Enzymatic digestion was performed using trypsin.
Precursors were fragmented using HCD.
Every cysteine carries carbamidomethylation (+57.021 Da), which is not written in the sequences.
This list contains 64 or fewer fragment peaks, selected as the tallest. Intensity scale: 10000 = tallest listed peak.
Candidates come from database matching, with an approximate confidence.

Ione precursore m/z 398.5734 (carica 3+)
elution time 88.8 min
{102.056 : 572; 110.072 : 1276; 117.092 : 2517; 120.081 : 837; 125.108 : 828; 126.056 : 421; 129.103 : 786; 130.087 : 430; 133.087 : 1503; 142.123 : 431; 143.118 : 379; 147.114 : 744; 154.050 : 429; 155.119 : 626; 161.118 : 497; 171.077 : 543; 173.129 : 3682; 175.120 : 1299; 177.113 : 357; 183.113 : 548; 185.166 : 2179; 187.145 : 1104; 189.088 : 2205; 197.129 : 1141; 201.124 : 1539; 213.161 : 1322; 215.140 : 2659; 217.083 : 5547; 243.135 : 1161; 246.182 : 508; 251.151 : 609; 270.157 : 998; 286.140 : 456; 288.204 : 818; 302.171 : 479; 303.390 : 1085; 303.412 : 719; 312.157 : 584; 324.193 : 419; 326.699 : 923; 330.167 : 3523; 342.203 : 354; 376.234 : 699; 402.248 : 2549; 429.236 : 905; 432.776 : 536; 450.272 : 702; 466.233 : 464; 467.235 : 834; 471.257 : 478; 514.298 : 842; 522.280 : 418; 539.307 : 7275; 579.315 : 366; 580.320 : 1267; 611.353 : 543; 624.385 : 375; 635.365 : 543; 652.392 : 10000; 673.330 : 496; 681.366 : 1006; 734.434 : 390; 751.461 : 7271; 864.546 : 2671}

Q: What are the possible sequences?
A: LSEIVLHNLR
Confidence: 0.99

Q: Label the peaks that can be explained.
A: y(5) (652.39) | y(4) (539.31) | y(6) (751.46) | int. SE (217.08) | a(2) (173.13) | b(3) (330.17) | y(7) (864.55) | int. EI-CO (215.14) | y(3) (402.25) | int. SE-CO (189.09) | int. IV-CO (185.17) | b(2) (201.12) | int. IV (213.16) | y(1) (175.12) | Imm-H (110.07) | int. EI (243.14) | y(4)++ (270.16) | y(5)++ (326.70) | int. SEIV (429.24) | y(2) (288.20) | y(6)++ (376.23) | int. LH (251.15) | b(3)-H2O (312.16) | Imm-E (102.06) | b(2)-H2O (183.11) | y(5)-NH3 (635.37) | y(7)++ (432.78) | a(3) (302.17) | int. EIV-H2O (324.19) | y(4)-NH3 (522.28) | y(6)-NH3 (734.43) | int. EIV (342.20)